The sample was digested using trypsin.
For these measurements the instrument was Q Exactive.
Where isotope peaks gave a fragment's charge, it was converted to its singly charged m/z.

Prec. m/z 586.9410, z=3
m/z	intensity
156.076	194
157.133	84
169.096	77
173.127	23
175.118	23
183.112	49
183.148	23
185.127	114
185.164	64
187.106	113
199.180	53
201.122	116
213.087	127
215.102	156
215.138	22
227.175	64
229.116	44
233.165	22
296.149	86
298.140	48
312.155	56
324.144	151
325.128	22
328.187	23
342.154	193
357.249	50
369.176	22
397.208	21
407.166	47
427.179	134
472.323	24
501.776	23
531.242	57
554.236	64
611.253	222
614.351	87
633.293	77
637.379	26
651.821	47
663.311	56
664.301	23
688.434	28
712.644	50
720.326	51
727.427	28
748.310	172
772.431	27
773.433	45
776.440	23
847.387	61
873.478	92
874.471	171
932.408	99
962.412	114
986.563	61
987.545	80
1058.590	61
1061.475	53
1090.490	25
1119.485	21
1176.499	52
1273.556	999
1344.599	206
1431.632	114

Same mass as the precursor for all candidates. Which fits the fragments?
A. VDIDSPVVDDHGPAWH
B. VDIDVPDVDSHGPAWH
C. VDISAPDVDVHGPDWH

C; VDISAPDVDVHGPDWH. Matching the b and y ions to the spectrum gives 5 for A, 5 for B and 16 for C.

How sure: 0.99
Annotated peaks: {"156.076": "y1", "169.096": "internal-AP", "173.127": "internal-IS-CO", "183.112": "internal-IS-H2O", "187.106": "a2", "201.122": "internal-IS", "213.087": "internal-PD", "215.102": "b2", "229.116": "internal-DI", "312.155": "internal-PDV", "324.144": "y2-H2O", "328.187": "b3", "342.154": "y2", "397.208": "b4-H2O", "407.166": "internal-HGPD", "427.179": "internal-PDVD", "531.242": "y9²⁺", "554.236": "y4", "611.253": "y5", "651.821": "b13²⁺", "663.311": "internal-PDVDVH", "748.310": "y6", "847.387": "y7", "962.412": "y8", "1061.475": "y9", "1176.499": "y10", "1273.556": "y11", "1344.599": "y12", "1431.632": "y13"}